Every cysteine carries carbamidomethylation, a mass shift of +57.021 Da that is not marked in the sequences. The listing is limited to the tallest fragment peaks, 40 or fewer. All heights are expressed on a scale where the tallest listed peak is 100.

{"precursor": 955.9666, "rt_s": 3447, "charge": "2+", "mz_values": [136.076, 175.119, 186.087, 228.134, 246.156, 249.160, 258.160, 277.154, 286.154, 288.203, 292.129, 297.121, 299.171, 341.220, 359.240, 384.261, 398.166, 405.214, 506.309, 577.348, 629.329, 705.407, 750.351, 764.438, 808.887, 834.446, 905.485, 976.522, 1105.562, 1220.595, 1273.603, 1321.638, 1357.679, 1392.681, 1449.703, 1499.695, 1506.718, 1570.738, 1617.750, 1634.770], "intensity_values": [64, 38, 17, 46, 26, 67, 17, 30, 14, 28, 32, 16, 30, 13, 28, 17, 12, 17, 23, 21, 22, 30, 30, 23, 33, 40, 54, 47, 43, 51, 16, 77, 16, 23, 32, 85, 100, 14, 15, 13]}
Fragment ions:
ion	m/z
y(1) +R	175.119
y(2) +A	246.156
y(3) +L	359.240
y(4) +F	506.309
y(5) +A	577.348
y(6) +Q	705.407
y(7) +E	834.446
y(8) +A	905.485
y(9) +A	976.522
y(10) +E	1105.562
y(11) +D	1220.595
y(12) +T	1321.638
y(13) +A	1392.681
y(14) +G	1449.703
y(15) +G	1506.718
y(16) +Q	1634.770
b(2) +IY	277.154
b(3) +Q	405.214
y(16)-NH3	1617.750
y(16)-H2O++	808.887
a(2)	249.160
int. QG	186.087
int. YQ	292.129
imm. Y	136.076
Candidate: IYQGGATDEAAEQAFLAR, confident, 99%
Mods: none
Chemical formula: C83H127N23O29
Theoretical neutral mass: 1909.9170 Da
Mass error: +0.9 ppm
From protein: Calcineurin-like phosphoesterase domain-containing protein (MXAN_6890, Q1CX68)
Protein positions: 140-157
Species: Myxococcus xanthus
Observed mass: 1909.919 Da

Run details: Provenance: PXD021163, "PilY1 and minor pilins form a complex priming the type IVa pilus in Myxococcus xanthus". The sample under study is from Myxococcus xanthus DK 1622. Conditions of this sample: strain: DK1622 derivative. The peptides result from digestion with trypsin. The measurements were made on Q Exactive.